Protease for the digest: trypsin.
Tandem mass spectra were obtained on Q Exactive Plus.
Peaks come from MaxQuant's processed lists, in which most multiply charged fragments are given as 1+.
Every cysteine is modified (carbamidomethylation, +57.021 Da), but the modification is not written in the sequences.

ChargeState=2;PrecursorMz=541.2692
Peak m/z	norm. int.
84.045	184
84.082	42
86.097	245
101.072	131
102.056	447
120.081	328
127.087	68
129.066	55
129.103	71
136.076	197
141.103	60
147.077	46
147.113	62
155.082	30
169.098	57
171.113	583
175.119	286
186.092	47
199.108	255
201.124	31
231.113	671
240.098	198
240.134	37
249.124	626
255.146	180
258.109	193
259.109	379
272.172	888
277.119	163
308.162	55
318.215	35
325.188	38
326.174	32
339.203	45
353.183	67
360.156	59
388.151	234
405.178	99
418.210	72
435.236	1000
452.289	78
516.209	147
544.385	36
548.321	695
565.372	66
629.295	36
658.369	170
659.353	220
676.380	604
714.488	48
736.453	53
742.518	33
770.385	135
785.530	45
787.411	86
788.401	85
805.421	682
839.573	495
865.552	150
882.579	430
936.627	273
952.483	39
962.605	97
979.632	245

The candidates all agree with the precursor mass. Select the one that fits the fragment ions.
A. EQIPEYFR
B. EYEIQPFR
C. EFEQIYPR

Choice C (EFEQIYPR).

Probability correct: 0.99
Ions assigned: 175.119 y1 +R | 272.172 y2 +P | 435.236 y3 +Y | 548.321 y4 +I | 676.380 y5 +Q | 805.421 y6 +E | 952.483 y7 +F | 277.119 b2 +EF | 255.146 y2-NH3 | 418.210 y3-NH3 | 659.353 y5-NH3 | 787.411 y6-H2O | 788.401 y6-NH3 | 259.109 b2-H2O | 388.151 b3-H2O | 516.209 b4-H2O | 629.295 b5-H2O | 102.056 a1 | 249.124 a2 | 240.098 internal EQ-H2O | 258.109 internal EQ | 405.178 internal FEQ | 84.045 Imm-E-H2O | 86.097 Imm-L/I | 101.072 Imm-Q | 120.081 Imm-F | 136.076 Imm-Y